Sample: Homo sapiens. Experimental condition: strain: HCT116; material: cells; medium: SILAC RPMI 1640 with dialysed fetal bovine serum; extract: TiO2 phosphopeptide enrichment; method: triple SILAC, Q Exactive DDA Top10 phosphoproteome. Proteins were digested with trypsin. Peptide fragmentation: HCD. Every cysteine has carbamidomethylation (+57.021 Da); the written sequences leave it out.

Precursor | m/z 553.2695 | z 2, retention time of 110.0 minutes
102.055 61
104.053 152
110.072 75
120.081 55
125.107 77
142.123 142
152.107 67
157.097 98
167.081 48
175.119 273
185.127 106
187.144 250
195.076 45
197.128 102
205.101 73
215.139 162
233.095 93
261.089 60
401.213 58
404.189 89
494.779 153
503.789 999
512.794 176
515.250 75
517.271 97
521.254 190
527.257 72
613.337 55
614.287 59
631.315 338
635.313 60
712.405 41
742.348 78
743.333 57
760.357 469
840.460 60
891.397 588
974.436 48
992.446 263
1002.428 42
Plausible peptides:
1. LTMQ[+0.9840]NLNDR (more likely than not, 65%)
2. ITMQ[+0.9840]NLNDR (less likely, 30%)
Leucine and isoleucine cannot be told apart here.
Observed mass: 1104.524 Da
Annotation (best match): 104.053 (imm. M), 175.119 (y1), 187.144 (a2), 197.128 (b2-H2O), 205.101 (internal-TM-CO), 215.139 (b2), 233.095 (internal-TM), 261.089 (internal-MQ[+0.9840]), 404.189 (y3), 517.271 (y4), 614.287 (y5-NH3), 631.315 (y5), 742.348 (y6-H2O), 743.333 (y6-NH3), 760.357 (y6), 891.397 (y7), 974.436 (y8-H2O), 992.446 (y8)